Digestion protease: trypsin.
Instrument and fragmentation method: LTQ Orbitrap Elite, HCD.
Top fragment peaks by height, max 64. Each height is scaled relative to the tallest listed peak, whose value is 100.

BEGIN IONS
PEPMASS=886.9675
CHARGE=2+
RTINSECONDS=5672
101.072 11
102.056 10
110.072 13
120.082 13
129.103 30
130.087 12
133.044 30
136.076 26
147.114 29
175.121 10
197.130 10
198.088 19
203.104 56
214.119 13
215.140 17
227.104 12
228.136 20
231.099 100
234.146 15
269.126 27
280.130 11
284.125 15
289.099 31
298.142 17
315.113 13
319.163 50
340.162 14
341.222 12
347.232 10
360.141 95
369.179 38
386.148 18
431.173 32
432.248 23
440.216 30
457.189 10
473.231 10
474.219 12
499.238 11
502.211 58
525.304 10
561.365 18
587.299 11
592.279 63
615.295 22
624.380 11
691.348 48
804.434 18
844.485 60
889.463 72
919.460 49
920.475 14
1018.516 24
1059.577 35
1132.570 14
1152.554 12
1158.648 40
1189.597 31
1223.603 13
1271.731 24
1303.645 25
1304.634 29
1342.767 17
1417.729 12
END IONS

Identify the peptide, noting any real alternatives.
AGC[+57.0215]AAAIVSQPADTLLSK (99%)

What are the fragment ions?
ion	m/z
a(2)	101.072
y(1)-H2O	129.103
y(1)-NH3	130.087
imm C(cam)	133.044
y(1)	147.114
int(AAA)	214.119
y(2)	234.146
int(PAD)	284.125
b(3)	289.099
y(3)	347.232
b(5)	431.173
a(6)	474.219
b(6)	502.211
y(5)	561.365
a(7)	587.299
b(7)	615.295
y(8)	844.485
y(10)	1059.577
y(11)	1158.648
y(12)	1271.731
y(13)	1342.767

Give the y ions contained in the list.
y1, y2, y3, y5, y8, y10, y11, y12 and y13.

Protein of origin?
Mitochondrial thiamine pyrophosphate carrier 1 (MIR1, Q5AP79), residues 225 to 242.

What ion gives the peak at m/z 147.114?
m/z 147.114, ion y(1), the last residue (K), charge 1+.

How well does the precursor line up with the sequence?
With a calculated m/z of 886.9642, the error comes to +3.7 ppm.